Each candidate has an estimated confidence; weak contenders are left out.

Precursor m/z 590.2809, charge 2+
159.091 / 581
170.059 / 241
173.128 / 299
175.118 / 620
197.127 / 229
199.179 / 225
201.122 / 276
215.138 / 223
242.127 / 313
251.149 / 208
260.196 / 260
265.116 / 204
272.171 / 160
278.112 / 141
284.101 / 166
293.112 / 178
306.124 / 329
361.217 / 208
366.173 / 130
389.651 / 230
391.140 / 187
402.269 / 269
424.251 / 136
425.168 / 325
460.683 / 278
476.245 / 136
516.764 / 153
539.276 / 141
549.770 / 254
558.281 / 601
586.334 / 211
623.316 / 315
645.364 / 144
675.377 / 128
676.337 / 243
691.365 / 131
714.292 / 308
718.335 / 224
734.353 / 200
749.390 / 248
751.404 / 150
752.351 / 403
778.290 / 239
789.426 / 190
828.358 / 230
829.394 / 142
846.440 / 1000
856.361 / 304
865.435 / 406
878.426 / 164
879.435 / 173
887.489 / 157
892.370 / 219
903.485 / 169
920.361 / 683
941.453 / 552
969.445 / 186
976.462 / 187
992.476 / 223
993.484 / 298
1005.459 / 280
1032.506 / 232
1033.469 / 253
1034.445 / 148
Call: M(ox)WGLHDAAIK with a sodium ion in place of a proton (+21.982 Da); the site is not settled, 90%
Neutral mass: 1178.547 Da
Explained peaks: immonium W at 159.091 | y2 at 260.196 | a2 at 306.124 | b6++ at 389.651 | b3 at 391.140 | y4 at 402.269 | b7++ at 425.168 | b8++ at 460.683 | y9++ at 516.764 | y5 at 539.276 | p-CH4SO++ at 558.281 | y6 at 676.337 | b6-CH4SO at 714.292 | b6 at 778.290 | y7 at 789.426 | y8 at 846.440 | a8 at 892.370 | b8 at 920.361 | b9-CH4SO at 969.445 | y9 at 1032.506

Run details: The protease used was trypsin. Spectrometer: Q Exactive.